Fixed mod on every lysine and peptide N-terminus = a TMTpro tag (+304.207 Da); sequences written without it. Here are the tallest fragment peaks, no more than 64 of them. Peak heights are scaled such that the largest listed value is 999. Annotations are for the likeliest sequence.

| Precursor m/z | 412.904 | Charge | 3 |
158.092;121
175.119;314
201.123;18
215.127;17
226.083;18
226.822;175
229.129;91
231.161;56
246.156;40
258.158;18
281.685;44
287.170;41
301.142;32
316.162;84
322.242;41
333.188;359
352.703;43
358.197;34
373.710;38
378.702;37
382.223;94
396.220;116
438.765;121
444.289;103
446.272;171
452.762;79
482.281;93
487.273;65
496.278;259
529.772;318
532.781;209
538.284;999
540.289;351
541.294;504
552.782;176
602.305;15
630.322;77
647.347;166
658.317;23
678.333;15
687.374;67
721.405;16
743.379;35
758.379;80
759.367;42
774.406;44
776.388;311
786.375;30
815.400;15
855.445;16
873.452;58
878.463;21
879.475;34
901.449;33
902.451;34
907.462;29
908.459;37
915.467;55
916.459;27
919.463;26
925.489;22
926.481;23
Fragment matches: y(1) 175.119, y(2) 246.156, y(3) 333.188, y(4) 446.272, y(6) 647.347, y(7) 776.388, b(1)²⁺ 231.161, b(3)²⁺ 352.703, b(4)²⁺ 396.220, b(5)²⁺ 452.762, b(6)²⁺ 496.278, y(1)-NH3 158.092, y(2)-NH3 229.129, y(3)-NH3 316.162, y(4)-NH3²⁺ 215.127, y(6)-NH3 630.322, y(7)-H2O 758.379, y(7)-NH3 759.367, b(2)-NH3²⁺ 287.170, b(3)-NH3 687.374, b(4)-NH3 774.406, b(6)-H2O²⁺ 487.273
Ranking:
1. RENSLSAR | 0.99
Modified residues: only the fixed ones
Formula: C44[13C]7H90N16[15N]2O17
Share of listed intensity explained: 40%
Cleavages seen: 7 of 7
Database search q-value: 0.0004
Protein: histidine kinase (cheA, Q6MHS1)
Species: Bdellovibrio bacteriovorus
Order not fixed by the main ion series: none

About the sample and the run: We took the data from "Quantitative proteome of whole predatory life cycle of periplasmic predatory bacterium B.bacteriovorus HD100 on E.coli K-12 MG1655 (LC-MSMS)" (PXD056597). Organism of origin: Bdellovibrio bacteriovorus HD100. Sample details: strain: HD100 and K-12 MG1655; material: cell pellet; genotype: wild type; medium: Ca/HEPES buffer. The enzyme used for digestion was trypsin. Acquired on Orbitrap Fusion Lumos.